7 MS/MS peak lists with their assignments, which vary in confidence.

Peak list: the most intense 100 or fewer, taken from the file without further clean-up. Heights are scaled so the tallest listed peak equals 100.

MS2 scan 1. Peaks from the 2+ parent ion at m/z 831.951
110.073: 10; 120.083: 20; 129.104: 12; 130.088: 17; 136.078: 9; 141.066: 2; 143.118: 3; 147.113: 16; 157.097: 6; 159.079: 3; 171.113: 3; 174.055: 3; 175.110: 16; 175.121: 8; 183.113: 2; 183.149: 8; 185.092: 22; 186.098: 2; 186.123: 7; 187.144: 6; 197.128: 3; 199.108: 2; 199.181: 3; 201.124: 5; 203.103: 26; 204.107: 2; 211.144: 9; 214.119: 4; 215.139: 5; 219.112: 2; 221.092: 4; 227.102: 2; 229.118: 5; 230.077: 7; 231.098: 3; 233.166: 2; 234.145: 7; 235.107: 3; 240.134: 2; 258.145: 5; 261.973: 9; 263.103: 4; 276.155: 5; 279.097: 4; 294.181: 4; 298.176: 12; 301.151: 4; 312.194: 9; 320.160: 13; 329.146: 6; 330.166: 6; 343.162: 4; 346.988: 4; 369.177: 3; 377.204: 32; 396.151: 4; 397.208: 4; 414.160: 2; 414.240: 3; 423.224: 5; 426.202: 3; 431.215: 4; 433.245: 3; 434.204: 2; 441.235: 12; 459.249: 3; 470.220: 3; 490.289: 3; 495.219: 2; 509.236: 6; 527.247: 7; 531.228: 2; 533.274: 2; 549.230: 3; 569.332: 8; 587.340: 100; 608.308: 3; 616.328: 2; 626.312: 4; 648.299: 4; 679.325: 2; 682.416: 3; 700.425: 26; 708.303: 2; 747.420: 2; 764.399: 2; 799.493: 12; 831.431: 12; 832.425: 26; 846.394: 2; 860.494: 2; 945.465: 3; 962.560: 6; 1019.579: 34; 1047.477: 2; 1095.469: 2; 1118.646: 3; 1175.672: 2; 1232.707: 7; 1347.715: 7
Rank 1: TTLDGGVGYVLPITEK (0.99)
Explained intensity: 68%
Bonds covered: 14 of 15
Observed mass: 1661.887 Da
Residues the ladder does not order: none
Fragment matches: {"587.34": "y5", "1019.58": "y9", "377.20": "y3", "203.10": "b2", "700.43": "y6", "185.09": "b2-H2O", "130.09": "y1-NH3", "175.11": "a2", "147.11": "y1", "320.16": "int VGY", "298.18": "b3-H2O", "799.49": "y7", "441.24": "int PITE", "136.08": "Imm-Y", "312.19": "int PIT", "211.14": "int LP", "569.33": "y5-H2O", "183.15": "int LP-CO", "230.08": "int DGG", "1347.72": "y13", "527.25": "b6-H2O", "962.56": "y8", "157.10": "int GV", "187.14": "int TL-CO", "329.15": "int DGGV", "330.17": "int TLD", "215.14": "int TL", "258.15": "y2-H2O", "201.12": "int LD-CO", "276.16": "y2", "229.12": "int LD", "294.18": "int PIT-H2O", "431.22": "b4", "214.12": "int GGV", "221.09": "int GY", "626.31": "b7-H2O", "343.16": "int LDGG", "197.13": "int TL-H2O", "490.29": "y4", "433.25": "int GYVL", "1118.65": "y10", "231.10": "int TE", "945.47": "b10-H2O", "682.42": "y6-H2O", "470.22": "b5-H2O", "1175.67": "y11", "204.11": "b2 isotope", "846.39": "b9-H2O"}

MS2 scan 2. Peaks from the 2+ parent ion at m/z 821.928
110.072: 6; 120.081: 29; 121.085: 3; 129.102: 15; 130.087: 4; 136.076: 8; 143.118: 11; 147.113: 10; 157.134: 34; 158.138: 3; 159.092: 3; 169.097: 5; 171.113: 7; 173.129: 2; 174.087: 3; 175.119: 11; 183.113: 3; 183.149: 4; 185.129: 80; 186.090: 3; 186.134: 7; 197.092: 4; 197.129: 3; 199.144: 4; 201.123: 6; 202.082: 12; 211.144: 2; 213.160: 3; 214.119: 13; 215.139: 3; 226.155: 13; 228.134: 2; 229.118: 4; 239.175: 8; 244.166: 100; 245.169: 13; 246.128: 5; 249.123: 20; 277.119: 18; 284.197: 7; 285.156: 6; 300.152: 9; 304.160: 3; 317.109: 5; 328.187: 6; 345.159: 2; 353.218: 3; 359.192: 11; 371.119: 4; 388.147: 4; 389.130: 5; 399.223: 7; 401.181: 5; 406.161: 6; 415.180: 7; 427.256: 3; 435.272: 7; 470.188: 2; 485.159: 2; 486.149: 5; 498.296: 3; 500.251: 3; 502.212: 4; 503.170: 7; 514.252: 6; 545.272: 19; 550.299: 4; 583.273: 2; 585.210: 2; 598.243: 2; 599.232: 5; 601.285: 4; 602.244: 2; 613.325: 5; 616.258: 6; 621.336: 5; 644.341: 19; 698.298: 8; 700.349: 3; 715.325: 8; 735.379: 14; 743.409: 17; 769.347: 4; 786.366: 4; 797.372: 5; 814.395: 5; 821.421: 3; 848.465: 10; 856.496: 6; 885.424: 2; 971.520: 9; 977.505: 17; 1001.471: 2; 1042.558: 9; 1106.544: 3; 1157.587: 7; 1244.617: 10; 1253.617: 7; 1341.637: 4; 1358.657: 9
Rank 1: IAVNSDADIVVWDPK with an M+1 precursor (0.99)
Explained intensity: 61%
Bonds covered: 13 of 14
Observed mass: 1641.841 Da (M+1 peak)
Residues the ladder does not order: I1-A2
Fragment matches: {"244.17": "y2", "185.13": "b2", "157.13": "a2", "644.34": "y5", "545.27": "y4", "743.41": "y6", "129.10": "y1-H2O", "214.12": "int VN", "226.16": "y2-H2O", "245.17": "y2 isotope", "202.08": "int NS", "143.12": "int AV-CO", "359.19": "y3", "147.11": "y1", "1244.62": "y11", "971.52": "y8", "1358.66": "y12", "1042.56": "y9", "1157.59": "y10", "284.20": "b3", "171.11": "int AV", "186.13": "b2 isotope", "399.22": "int ADIV", "415.18": "int DADI", "328.19": "int DIV", "856.50": "y7", "285.16": "int AVN", "201.12": "int DI-CO", "389.13": "int SDAD", "401.18": "int VWD", "317.11": "int NSD", "786.37": "b8", "199.14": "int VV", "130.09": "y1-NH3", "1341.64": "y12-NH3", "229.12": "int DI", "388.15": "int NSDA", "427.26": "int DIVV", "174.09": "int NS-CO", "500.25": "int VVWD", "159.09": "Imm-W", "213.16": "int IV", "158.14": "a2 isotope", "583.27": "b6-NH3"}

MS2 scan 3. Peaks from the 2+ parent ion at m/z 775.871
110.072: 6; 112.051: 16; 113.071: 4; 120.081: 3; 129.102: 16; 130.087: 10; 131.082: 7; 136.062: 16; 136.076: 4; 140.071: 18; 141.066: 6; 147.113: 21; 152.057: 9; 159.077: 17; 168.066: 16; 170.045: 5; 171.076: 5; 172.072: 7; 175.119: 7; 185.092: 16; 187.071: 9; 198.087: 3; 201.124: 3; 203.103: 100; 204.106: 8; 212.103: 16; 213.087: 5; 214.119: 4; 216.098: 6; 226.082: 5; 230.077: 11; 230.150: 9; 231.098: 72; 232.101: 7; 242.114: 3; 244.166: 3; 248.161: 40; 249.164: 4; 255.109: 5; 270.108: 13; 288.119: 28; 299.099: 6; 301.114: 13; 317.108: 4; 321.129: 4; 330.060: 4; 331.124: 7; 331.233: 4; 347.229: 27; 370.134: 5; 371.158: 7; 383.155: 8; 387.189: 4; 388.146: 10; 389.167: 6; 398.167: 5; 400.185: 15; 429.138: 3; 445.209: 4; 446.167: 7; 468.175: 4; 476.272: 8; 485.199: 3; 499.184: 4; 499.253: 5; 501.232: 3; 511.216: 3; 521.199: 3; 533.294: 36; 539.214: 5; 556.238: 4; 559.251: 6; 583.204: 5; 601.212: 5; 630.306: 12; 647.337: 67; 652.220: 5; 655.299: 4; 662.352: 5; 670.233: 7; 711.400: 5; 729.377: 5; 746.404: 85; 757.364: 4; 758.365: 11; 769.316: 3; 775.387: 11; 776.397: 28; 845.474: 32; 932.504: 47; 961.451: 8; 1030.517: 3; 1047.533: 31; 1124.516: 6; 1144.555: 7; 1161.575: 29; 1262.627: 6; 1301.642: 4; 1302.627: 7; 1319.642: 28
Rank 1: TEGTNDSVVNGEVTK with an M+1 precursor (0.99)
Explained intensity: 73%
Bonds covered: 13 of 14
Protein: Nucleolar protein dao-5 (LOC118272574, A0A9R0EMH8)
Observed mass: 1549.727 Da (M+1 peak)
Residues the ladder does not order: T1-E2
Fragment matches: {"203.10": "a2", "746.40": "y7", "231.10": "b2", "647.34": "y6", "932.50": "y9", "248.16": "y2", "533.29": "y5", "845.47": "y8", "1047.53": "y10", "1161.58": "y11", "288.12": "b3", "1319.64": "y13", "347.23": "y3", "147.11": "y1", "159.08": "int GT", "129.10": "y1-H2O", "400.19": "int VNGE", "301.11": "int NGE", "270.11": "b3-H2O", "630.31": "y6-NH3", "230.08": "int ND", "130.09": "y1-NH3", "388.15": "int GTND", "230.15": "y2-H2O", "187.07": "int EG", "204.11": "a2 isotope", "476.27": "y4", "371.16": "b4-H2O", "331.12": "int TND", "1144.56": "y11-NH3", "172.07": "int NG", "1302.63": "y13-NH3", "131.08": "int GT-CO", "232.10": "b2 isotope", "141.07": "int GT-H2O", "216.10": "int TN", "299.10": "int NDS-H2O", "1262.63": "y12", "389.17": "b4", "729.38": "y7-NH3", "213.09": "b2-H2O", "601.21": "b6-NH3", "214.12": "int VN", "1301.64": "y13-H2O", "249.16": "y2 isotope", "317.11": "int NDS", "387.19": "int GEVT", "201.12": "int VT", "198.09": "int TN-H2O", "485.20": "b5-H2O"}

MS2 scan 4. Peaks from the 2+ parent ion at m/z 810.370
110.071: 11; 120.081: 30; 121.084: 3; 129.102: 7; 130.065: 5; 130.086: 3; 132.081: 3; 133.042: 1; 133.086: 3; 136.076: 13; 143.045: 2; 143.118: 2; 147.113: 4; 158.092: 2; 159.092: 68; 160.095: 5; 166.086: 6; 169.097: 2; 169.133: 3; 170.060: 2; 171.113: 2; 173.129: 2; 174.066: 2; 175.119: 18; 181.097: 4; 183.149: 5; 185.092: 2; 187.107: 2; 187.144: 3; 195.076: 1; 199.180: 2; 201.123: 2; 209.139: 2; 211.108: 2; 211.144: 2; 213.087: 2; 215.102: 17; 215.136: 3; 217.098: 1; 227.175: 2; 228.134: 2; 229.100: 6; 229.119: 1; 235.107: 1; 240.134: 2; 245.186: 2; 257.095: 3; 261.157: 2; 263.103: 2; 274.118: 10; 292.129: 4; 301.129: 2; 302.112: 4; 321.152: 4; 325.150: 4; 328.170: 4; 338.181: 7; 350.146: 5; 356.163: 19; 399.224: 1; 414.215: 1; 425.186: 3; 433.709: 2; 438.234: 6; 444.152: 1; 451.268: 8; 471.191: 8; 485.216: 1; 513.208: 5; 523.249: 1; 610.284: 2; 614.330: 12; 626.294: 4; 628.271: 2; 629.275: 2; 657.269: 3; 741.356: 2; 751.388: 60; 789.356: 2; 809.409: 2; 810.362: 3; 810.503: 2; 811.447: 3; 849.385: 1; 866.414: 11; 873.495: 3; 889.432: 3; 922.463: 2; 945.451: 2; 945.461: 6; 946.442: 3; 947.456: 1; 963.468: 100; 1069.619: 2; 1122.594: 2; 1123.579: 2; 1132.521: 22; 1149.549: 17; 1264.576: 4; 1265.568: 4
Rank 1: C[+39.9949]LVDWPDHYIYR (0.70); alternatively none of these (0.30)
Observed mass: 1618.725 Da
Fragment matches: {"963.47": "y7", "159.09": "Imm-W", "751.39": "y5", "1132.52": "y8-NH3", "356.16": "b3", "175.12": "y1", "215.10": "int VD", "1149.55": "y8", "136.08": "Imm-Y", "614.33": "y4", "110.07": "Imm-H", "866.41": "y6", "274.12": "int DW-CO", "451.27": "y3", "471.19": "b4", "338.18": "y2", "229.10": "a2", "945.46": "y7-H2O", "513.21": "int PDHY", "160.10": "Imm-W isotope", "350.15": "int PDH", "1264.58": "y9", "302.11": "int DW", "328.17": "a3", "626.29": "int PDHYI", "321.15": "y2-NH3", "257.10": "b2", "657.27": "b5", "946.44": "y7-NH3", "629.28": "a5", "433.71": "y6++", "301.13": "int HY", "187.11": "int VD-CO", "158.09": "y1-NH3", "185.09": "int PD-CO", "213.09": "int PD", "789.36": "int PDHYIY", "414.22": "int HYI", "849.39": "y6-NH3"}

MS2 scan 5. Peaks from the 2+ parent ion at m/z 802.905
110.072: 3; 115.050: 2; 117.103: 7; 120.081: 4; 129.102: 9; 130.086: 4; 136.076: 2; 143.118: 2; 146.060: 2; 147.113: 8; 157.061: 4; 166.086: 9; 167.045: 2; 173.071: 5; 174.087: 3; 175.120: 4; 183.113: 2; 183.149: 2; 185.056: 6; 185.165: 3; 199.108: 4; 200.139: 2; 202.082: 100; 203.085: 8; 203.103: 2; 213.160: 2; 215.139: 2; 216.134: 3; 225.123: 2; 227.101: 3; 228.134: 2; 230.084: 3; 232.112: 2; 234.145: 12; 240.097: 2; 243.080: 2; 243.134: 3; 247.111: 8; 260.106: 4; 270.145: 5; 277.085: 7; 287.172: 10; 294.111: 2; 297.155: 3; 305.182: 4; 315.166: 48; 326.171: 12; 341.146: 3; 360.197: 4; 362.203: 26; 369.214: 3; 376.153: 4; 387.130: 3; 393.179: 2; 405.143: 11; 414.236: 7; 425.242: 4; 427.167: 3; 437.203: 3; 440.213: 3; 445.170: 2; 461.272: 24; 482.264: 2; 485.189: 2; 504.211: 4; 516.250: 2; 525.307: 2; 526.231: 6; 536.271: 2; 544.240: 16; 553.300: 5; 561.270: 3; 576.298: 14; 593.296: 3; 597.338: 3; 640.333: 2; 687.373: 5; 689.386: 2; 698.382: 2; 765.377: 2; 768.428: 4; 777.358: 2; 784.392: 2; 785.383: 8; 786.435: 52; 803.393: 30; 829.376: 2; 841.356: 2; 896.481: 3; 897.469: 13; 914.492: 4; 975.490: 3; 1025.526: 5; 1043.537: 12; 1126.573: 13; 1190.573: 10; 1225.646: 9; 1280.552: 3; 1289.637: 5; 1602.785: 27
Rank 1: SNIVM[+15.9949]EQPLDVGASK with an M+1 precursor (0.99)
Explained intensity: 70%
Bonds covered: 13 of 14
Observed mass: 1603.795 Da (M+1 peak)
Residues the ladder does not order: S1-N2
Fragment matches: {"202.08": "b2", "786.44": "y8", "315.17": "b3", "362.20": "y4", "461.27": "y5", "544.24": "b5-NH3", "576.30": "y6", "1126.57": "y11-CH4SO", "897.47": "y9-NH3", "1043.54": "y10", "326.17": "int PLD", "234.15": "y2", "405.14": "int M[+15.9949]EQ", "287.17": "a3", "1190.57": "y11", "129.10": "y1-H2O", "1225.65": "y12-CH4SO", "247.11": "int VM[+15.9949]", "147.11": "y1", "203.09": "b2 isotope", "277.09": "int M[+15.9949]E", "414.24": "b4", "185.06": "b2-NH3", "1289.64": "y12", "1025.53": "y10-H2O", "553.30": "int PLDVGA", "376.15": "int VM[+15.9949]E", "305.18": "y3", "425.24": "int PLDV", "130.09": "y1-NH3", "768.43": "y8-H2O", "360.20": "int IVM[+15.9949]", "504.21": "int VM[+15.9949]EQ", "914.49": "y9", "185.17": "int IV-CO", "896.48": "y9-H2O", "174.09": "a2", "561.27": "b5", "387.13": "int M[+15.9949]EQ-H2O", "216.13": "y2-H2O", "297.16": "b3-H2O", "228.13": "int NI", "213.16": "int IV", "482.26": "int PLDVG", "200.14": "int NI-CO", "689.39": "y7"}

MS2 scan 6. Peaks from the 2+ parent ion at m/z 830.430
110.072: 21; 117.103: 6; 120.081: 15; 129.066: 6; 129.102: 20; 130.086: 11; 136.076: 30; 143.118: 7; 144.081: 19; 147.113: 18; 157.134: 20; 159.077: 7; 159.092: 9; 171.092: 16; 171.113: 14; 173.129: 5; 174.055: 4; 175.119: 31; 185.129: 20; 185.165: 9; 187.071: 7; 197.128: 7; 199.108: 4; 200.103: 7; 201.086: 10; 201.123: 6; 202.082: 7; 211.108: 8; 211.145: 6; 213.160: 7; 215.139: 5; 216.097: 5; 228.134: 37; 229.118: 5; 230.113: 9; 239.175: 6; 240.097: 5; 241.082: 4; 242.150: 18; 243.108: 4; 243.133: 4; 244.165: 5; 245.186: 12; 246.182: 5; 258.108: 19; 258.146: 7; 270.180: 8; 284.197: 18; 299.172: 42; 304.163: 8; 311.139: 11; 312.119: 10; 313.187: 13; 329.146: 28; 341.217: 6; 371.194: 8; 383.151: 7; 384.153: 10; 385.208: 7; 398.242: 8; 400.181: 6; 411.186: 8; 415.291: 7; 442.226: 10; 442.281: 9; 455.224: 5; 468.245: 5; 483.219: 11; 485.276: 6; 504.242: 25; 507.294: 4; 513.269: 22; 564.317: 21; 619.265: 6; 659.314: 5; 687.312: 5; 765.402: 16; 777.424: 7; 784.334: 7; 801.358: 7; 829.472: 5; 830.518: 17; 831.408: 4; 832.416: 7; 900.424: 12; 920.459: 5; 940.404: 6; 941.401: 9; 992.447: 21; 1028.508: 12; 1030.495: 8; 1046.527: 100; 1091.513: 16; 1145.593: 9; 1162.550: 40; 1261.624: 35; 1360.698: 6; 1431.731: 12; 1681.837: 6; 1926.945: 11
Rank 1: VQAVVAVC[+57.0215]SELQAER with an M+1 precursor (0.99)
Explained intensity: 27%
Bonds covered: 9 of 14
Observed mass: 1658.845 Da (M+1 peak)
Residues the ladder does not order: V1-Q2, S9-A13
Fragment matches: {"299.17": "b3", "1162.55": "y10", "228.13": "b2", "1261.62": "y11", "175.12": "y1", "329.15": "int QAE", "992.45": "y8", "1091.51": "y9", "313.19": "int LQA", "1431.73": "y13", "398.24": "b4", "304.16": "y2", "371.19": "int ELQ", "270.18": "int AVV", "211.11": "b2-NH3", "832.42": "y7", "1360.70": "y12", "341.22": "int AVVA"}

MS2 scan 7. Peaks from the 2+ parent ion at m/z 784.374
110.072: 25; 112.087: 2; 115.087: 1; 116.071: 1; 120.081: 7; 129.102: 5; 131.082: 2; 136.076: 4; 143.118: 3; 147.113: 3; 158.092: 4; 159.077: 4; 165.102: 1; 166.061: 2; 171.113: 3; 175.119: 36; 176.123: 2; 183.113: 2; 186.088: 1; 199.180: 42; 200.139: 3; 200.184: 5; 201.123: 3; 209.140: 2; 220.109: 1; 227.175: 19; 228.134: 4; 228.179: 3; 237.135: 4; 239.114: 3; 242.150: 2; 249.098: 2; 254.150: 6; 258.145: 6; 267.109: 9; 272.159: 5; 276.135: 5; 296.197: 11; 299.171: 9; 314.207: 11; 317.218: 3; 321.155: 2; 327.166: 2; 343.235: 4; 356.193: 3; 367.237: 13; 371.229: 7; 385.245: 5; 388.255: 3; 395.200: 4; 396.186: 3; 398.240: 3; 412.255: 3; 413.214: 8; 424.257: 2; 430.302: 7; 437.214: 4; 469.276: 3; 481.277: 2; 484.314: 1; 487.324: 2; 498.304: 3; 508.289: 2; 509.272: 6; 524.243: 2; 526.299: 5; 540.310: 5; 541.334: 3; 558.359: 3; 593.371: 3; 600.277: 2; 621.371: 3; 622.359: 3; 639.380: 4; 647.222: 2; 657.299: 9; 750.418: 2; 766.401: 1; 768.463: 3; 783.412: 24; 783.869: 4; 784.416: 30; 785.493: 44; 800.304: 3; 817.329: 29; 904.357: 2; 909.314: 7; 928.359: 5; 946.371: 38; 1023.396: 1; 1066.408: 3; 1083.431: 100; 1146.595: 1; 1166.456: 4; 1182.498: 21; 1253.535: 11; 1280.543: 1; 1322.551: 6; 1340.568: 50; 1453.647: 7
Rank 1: IISAVHEC[+57.0215]GYFDR with an M+1 precursor (0.99)
Explained intensity: 69%
Bonds covered: 11 of 12
Observed mass: 1566.733 Da (M+1 peak)
Residues the ladder does not order: F11-D12
Fragment matches: {"1083.43": "y8", "1340.57": "y11", "199.18": "a2", "946.37": "y7", "175.12": "y1", "817.33": "y6", "110.07": "Imm-H", "1182.50": "y9", "227.18": "b2", "367.24": "b4-H2O", "296.20": "b3-H2O", "314.21": "b3", "1253.54": "y10", "657.30": "y5", "267.11": "int HE", "371.23": "int ISAV", "1453.65": "y12", "120.08": "Imm-F", "254.15": "int ISA-H2O", "258.15": "int SAV", "1322.55": "y11-H2O", "385.25": "b4", "928.36": "y7-H2O", "200.18": "a2 isotope", "272.16": "int ISA", "237.14": "int VH", "159.08": "int SA", "158.09": "y1-NH3", "783.87": "parent++", "395.20": "int SAVH", "437.21": "y3", "136.08": "Imm-Y", "1066.41": "y8-NH3", "239.11": "int HE-CO", "171.11": "int AV", "621.37": "b6", "201.12": "int IS", "143.12": "int AV-CO", "228.18": "b2 isotope", "800.30": "y6-NH3", "249.10": "int HE-H2O", "176.12": "y1 isotope", "750.42": "b7", "183.11": "int IS-H2O", "600.28": "y4", "131.08": "int SA-CO", "209.14": "int VH-CO", "112.09": "Imm-R-NH3", "484.31": "b5"}

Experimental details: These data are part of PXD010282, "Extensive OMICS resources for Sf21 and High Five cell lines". Species in the dataset: Spodoptera frugiperda and Trichoplusia ni. Digestion of the proteins employed trypsin. Peaks come from MaxQuant's processed lists, in which most multiply charged fragments are given as 1+.